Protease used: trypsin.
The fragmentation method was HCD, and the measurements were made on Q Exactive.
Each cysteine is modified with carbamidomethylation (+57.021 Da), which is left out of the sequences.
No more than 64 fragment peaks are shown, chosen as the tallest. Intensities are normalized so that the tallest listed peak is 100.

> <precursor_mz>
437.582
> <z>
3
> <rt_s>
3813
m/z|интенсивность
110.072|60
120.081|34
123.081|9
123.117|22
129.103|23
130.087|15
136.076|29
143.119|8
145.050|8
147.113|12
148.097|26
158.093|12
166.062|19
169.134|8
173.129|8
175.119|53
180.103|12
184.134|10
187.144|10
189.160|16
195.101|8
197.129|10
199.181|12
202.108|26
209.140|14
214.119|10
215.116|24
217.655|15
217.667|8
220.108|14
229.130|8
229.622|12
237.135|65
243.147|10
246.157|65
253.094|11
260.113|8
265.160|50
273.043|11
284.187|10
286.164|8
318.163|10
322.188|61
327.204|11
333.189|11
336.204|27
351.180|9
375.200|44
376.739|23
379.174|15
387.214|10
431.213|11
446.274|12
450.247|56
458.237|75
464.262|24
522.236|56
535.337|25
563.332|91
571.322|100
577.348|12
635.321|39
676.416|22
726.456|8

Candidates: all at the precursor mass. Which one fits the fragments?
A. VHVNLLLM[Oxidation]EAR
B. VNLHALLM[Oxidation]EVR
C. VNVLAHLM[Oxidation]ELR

Choose A, VHVNLLLM[Oxidation]EAR.

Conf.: 0.99
Peak labels:
110.072: imm. H
158.093: y1-NH3
175.119: y1
209.140: a2
214.119: int VN
229.130: y2-NH3
237.135: b2
246.157: y2
286.164: y5-CH4SO(2+)
318.163: y5(2+)
327.204: int VNL
336.204: b3
351.180: int HVN
375.200: y3
450.247: b4
458.237: y4-CH4SO
464.262: int HVNL
522.236: y4
535.337: a5
563.332: b5
571.322: y5-CH4SO
635.321: y5
676.416: b6